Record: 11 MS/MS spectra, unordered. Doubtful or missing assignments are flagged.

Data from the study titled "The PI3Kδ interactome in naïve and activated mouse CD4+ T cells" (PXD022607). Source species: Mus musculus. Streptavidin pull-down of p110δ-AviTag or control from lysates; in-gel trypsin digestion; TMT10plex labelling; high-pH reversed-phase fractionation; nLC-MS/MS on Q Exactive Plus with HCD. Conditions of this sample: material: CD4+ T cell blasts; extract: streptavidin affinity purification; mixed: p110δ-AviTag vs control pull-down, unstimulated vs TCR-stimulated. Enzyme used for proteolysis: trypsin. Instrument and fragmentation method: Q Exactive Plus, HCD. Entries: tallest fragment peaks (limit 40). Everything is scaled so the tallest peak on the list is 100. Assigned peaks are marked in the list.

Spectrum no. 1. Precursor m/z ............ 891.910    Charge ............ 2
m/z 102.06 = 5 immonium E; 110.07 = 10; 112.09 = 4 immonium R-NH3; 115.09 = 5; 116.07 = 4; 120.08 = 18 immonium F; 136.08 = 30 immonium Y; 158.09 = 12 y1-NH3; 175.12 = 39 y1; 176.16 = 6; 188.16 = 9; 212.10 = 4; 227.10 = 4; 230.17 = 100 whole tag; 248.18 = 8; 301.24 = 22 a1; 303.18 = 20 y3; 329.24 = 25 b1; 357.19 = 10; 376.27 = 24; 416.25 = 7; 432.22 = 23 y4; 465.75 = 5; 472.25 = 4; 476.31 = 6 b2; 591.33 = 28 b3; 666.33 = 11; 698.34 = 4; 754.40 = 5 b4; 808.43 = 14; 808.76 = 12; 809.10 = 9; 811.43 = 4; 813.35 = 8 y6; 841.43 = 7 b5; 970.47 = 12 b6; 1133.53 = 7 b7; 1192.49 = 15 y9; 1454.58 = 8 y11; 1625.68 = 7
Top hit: [+229.1629]-VFDYSEYW[+31.9898]EGAR (90%)
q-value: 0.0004; Observed mass: 1781.805 Da; Residues the ladder does not order: G10-A11

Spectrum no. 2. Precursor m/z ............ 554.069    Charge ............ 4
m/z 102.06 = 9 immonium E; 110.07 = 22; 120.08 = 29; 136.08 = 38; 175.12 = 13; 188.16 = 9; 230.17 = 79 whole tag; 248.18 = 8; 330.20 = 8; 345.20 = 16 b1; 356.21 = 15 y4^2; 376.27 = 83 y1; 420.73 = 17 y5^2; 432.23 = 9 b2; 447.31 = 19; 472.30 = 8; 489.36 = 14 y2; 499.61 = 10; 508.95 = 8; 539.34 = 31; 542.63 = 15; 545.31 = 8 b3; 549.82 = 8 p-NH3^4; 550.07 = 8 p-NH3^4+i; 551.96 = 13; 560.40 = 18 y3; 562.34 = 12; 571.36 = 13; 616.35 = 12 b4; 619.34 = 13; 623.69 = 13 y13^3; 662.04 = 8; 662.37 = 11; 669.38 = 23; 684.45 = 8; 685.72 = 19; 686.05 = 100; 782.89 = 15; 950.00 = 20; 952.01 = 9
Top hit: [+229.1629]-DSLALGK[+229.1629]TEEEALK[+229.1629] and a sodium ion in place of a proton (+21.982 Da), position not fixed by the fragments (90%)
Observed mass: 2212.247 Da

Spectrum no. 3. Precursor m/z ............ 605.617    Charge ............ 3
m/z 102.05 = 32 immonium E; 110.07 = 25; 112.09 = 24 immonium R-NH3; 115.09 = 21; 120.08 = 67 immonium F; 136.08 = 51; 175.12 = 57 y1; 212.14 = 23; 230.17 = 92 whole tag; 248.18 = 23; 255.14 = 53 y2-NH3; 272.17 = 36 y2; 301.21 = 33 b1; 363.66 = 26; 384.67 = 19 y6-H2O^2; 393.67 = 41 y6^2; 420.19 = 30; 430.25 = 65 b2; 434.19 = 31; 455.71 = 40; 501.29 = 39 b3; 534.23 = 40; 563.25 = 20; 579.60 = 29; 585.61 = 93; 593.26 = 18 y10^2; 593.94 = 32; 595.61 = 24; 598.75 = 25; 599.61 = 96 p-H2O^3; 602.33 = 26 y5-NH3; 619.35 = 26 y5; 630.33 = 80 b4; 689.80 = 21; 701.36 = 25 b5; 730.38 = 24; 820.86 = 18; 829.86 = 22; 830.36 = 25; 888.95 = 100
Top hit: [+229.1629]-AEAEAQAEELSFPR and a calcium ion in place of two protons (+37.947 Da), position not fixed by the fragments (90%)
Observed mass: 1813.829 Da

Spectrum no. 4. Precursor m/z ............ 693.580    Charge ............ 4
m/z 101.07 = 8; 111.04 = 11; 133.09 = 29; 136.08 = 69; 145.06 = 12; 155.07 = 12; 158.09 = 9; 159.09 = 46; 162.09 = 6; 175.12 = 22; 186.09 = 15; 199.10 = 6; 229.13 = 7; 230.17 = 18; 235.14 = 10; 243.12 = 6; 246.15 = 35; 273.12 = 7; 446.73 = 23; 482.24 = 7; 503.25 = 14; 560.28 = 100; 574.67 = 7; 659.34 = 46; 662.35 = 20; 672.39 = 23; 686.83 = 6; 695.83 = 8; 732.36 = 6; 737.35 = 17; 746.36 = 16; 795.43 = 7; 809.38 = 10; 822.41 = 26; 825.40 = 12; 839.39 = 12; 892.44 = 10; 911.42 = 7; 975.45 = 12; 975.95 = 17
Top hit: unidentified
Observed mass: 2770.291 Da

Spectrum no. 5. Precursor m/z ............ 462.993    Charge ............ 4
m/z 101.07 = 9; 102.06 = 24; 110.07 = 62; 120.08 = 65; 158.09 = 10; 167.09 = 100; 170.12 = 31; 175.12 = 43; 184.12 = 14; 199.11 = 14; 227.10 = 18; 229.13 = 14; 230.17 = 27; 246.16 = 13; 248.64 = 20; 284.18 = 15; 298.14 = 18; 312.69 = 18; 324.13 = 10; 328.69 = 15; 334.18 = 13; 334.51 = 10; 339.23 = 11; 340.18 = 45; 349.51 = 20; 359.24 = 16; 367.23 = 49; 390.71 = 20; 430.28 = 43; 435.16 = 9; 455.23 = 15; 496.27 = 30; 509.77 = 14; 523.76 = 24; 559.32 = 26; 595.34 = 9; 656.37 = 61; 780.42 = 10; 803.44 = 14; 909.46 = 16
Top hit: none found
Observed mass: 1847.943 Da

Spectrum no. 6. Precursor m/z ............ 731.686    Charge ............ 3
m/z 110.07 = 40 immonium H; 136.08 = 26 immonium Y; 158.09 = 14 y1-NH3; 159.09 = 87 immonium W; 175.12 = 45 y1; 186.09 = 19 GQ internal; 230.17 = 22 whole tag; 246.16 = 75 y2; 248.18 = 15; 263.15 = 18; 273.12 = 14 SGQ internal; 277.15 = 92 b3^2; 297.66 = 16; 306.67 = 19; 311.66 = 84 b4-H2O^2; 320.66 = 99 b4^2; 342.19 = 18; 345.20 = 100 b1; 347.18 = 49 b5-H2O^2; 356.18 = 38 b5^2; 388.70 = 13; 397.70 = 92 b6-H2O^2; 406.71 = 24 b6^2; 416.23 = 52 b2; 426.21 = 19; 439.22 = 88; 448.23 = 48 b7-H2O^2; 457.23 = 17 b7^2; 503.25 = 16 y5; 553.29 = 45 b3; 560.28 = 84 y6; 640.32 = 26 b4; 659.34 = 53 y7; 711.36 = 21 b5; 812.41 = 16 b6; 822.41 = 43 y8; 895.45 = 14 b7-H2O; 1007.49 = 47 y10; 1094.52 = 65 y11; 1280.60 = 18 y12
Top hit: [+229.1629]-N[+0.9840]AHSATTWSGQYVGGAEAR (99%)
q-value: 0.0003; From protein: Streptavidin (P22629); Observed mass: 2192.036 Da; Residues the ladder does not order: G10-Q11, G15-E17

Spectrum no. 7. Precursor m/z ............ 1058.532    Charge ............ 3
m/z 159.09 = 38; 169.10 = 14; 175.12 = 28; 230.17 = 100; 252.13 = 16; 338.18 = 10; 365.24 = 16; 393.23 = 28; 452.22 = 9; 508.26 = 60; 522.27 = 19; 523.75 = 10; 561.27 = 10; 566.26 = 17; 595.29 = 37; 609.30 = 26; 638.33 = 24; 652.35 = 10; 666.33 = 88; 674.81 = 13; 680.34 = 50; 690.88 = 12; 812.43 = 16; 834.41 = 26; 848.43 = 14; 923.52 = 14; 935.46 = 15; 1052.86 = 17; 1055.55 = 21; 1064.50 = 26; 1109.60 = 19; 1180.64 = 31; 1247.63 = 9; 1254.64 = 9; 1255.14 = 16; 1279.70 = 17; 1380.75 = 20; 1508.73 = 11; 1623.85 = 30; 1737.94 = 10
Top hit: no confident match
Observed mass: 3172.574 Da

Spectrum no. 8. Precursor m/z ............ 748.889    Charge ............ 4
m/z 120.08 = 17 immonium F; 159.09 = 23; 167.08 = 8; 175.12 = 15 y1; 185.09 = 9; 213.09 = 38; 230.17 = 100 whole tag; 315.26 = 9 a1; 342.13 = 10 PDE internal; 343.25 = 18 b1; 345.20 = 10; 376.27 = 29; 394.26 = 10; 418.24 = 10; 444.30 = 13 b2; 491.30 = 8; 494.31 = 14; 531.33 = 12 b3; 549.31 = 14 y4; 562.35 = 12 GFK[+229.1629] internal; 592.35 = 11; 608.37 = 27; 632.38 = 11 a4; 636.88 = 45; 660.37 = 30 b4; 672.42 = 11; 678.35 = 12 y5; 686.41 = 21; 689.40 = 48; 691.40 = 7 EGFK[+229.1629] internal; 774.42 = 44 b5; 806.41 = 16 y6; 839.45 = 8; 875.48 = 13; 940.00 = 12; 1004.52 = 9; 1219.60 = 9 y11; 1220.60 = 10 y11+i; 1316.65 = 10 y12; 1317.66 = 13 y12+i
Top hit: [+229.1629]-ITSENPDEGFK[+229.1629]PS[-18.0106]SGTVQELNFR (30%); alternatively [+229.1629]-ITSENPDEGFK[+229.1629]PSS[-18.0106]GTVQELNFR (30%); alternatively [+229.1629]-ITSENPDEGFK[+229.1629]PSSGT[-18.0106]VQELNFR (20%); alternatively none of these (20%)
Observed mass: 2991.527 Da

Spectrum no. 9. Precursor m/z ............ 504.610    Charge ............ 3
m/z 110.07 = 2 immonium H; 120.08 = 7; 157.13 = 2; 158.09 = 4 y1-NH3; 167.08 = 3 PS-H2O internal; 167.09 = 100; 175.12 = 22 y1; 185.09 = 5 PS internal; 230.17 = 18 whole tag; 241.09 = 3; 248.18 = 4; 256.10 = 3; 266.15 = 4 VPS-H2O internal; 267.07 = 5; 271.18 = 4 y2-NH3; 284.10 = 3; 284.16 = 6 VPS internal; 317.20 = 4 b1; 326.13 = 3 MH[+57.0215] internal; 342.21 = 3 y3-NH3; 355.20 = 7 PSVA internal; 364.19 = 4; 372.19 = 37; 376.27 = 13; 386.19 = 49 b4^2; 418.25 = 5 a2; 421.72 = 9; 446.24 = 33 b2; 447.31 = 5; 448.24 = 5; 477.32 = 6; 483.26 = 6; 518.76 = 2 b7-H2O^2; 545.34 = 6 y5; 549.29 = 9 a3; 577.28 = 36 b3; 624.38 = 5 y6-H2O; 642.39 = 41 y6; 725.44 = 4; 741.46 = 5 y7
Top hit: [+229.1629]-SEMH[+57.0215]VPSVALR (90%)
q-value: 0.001; Observed mass: 1510.808 Da; Residues the ladder does not order: S7-L10

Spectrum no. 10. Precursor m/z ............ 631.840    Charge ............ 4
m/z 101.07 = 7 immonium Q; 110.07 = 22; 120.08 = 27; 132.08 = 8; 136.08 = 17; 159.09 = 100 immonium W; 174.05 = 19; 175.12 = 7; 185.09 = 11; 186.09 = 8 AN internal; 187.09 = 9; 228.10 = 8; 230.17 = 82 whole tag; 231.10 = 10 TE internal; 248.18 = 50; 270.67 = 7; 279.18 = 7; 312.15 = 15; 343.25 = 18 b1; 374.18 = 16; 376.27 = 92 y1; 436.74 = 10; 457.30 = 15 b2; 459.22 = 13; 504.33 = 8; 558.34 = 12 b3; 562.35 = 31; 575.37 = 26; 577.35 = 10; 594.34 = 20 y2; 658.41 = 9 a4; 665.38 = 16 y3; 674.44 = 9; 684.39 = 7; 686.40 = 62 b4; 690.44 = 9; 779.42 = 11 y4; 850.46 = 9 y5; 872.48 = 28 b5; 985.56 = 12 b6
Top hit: [+229.1629]-INTQWLLTSGTTEANAW[+31.9898]K[+229.1629] (90%)
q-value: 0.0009; From protein: Streptavidin (P22629); Observed mass: 2523.331 Da; Residues the ladder does not order: L7-E13

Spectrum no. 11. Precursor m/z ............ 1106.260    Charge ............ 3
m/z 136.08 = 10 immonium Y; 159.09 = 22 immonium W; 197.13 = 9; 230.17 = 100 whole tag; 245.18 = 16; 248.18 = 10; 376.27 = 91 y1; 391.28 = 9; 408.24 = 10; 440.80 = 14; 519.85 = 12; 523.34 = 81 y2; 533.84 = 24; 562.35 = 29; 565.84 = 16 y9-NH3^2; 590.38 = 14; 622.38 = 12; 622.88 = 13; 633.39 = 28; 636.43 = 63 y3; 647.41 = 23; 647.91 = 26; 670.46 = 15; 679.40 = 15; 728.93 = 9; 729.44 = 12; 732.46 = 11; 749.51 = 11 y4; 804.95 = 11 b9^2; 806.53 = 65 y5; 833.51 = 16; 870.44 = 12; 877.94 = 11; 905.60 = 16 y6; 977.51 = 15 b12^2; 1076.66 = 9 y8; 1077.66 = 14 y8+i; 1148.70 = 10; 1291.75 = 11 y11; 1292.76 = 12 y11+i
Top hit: [+229.1629]-MK[+229.1629]PLWIMYSSEEAGSAGNVGIIFK[+229.1629] as its M+1 isotope (45%); alternatively [+229.1629]-MK[+229.1629]PLWIMYSSEEAGSAGN[+0.9840]VGIIFK[+229.1629] (40%); alternatively none of these (15%)
Observed mass: 3315.758 Da (M+1 peak)